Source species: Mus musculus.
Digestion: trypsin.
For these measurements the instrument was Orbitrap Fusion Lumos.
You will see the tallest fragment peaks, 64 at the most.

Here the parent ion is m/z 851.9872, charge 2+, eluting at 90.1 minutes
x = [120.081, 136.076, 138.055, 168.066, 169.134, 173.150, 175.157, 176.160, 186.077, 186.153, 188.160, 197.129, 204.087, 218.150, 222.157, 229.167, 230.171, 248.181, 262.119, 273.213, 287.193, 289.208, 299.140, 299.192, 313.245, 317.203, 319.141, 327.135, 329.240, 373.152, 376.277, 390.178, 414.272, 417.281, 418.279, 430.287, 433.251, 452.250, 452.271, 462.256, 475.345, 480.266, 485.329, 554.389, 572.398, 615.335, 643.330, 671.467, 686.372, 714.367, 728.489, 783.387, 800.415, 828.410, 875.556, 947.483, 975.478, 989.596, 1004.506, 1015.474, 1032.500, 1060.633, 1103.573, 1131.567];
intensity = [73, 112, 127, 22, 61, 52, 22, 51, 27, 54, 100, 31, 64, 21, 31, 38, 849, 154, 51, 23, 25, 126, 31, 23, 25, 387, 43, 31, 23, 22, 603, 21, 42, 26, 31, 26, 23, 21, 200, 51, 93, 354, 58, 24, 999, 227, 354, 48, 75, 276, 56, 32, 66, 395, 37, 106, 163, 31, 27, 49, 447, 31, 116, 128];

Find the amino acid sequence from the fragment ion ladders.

For the precursor at m/z 851.9872 in charge state 2+, the neutral mass is 1701.960 Da.

y series, C-terminal residue first, counted from water plus a proton (19.018):
y1 376.277: +357.259 = K(+229.16)
y2 475.345: +99.068 = V
y3 572.398: +97.053 = P
y4 671.467: +99.069 = V
y5 728.489: +57.022 = G
y6 875.556: +147.067 = F
y7 989.596: +114.040 = N
y8 1060.633: +71.037 = A
The last y ion falls 642.33 short of MH+, which corresponds to unidentified residues

For the b series, read from the N-terminus and start from a proton (1.007):
b1 317.203: +316.196 = S with the terminal +229.16
b2 480.266: +163.063 = Y
b3 643.330: +163.064 = Y
b4 714.367: +71.037 = A
b5 828.410: +114.043 = N
b6 975.478: +147.068 = F
b7 1032.500: +57.022 = G
b8 1131.567: +99.067 = V
The whole peptide (MH+ - H2O) lies 553.39 above the last b ion, matching unidentified residues

Record: peptide (tmt)-SYYANFGVPVK(tmt), matched; mass 1701.950 Da, calculated.

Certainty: secure, 99%
Fragment ions: imm F = 120.081 | imm Y = 136.076 | internal VP-CO = 169.134 | internal VP = 197.129 | intact tag = 230.171 | internal NF = 262.119 | a1+ = 289.208 | internal YY-CO = 299.140 | b1+ = 317.203 | internal NFG = 319.141 | internal YY = 327.135 | y1+ = 376.277 | internal ANFG = 390.178 | a2+ = 452.271 | b2-H2O+ = 462.256 | y2+ = 475.345 | b2+ = 480.266 | y3-H2O+ = 554.389 | y3+ = 572.398 | a3+ = 615.335 | b3+ = 643.330 | y4+ = 671.467 | a4+ = 686.372 | b4+ = 714.367 | y5+ = 728.489 | a5+ = 800.415 | b5+ = 828.410 | y6+ = 875.556 | a6+ = 947.483 | b6+ = 975.478 | y7+ = 989.596 | a7+ = 1004.506 | b7-NH3+ = 1015.474 | b7+ = 1032.500 | y8+ = 1060.633 | a8+ = 1103.573 | b8+ = 1131.567